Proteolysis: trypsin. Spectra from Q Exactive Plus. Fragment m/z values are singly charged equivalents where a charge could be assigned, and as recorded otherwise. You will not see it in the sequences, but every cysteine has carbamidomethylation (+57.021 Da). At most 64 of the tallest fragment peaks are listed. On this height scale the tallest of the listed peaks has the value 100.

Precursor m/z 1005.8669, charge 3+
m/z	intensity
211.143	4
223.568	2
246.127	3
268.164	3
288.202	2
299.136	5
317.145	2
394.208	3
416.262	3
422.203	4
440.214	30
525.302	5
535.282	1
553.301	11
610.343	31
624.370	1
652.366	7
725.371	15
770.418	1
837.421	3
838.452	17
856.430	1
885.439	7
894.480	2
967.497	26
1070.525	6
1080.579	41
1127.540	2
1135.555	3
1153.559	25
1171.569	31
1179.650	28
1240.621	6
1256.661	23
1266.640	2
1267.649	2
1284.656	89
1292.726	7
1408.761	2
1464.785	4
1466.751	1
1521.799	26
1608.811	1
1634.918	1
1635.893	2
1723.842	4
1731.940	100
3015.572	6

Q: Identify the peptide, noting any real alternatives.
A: {"AGSTPTRVDGQTIPLGGDIVLELDGHQIR": "almost certain"}

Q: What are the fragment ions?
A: 211.143 -> int. IP | 268.164 -> int. PLG | 288.202 -> y2 | 299.136 -> b4-18 | 317.145 -> b4 | 416.262 -> y3 | 440.214 -> int. PLGGD | 553.301 -> int. PLGGDI | 610.343 -> y5 | 725.371 -> y6 | 770.418 -> b8 | 838.452 -> y7 | 885.439 -> b9 | 967.497 -> y8 | 1070.525 -> b11 | 1080.579 -> y9 | 1153.559 -> b12-18 | 1171.569 -> b12 | 1179.650 -> y10 | 1256.661 -> a13 | 1266.640 -> b13-18 | 1267.649 -> b13-18 M+1 | 1284.656 -> b13 | 1292.726 -> y11 | 1464.785 -> y13 | 1521.799 -> y14 | 1723.842 -> b18 | 1731.940 -> y16 | 3015.572 -> p

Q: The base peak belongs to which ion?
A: Peak m/z 1731.940 -> y16: the last 16 residues (PLGGDIVLELDGHQIR), charge 1+.

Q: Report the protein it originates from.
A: Putative 2-alkenal reductase (NVIE_011300, A0A060HP70), residues 332 to 360.

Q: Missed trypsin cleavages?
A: 1, namely after R7.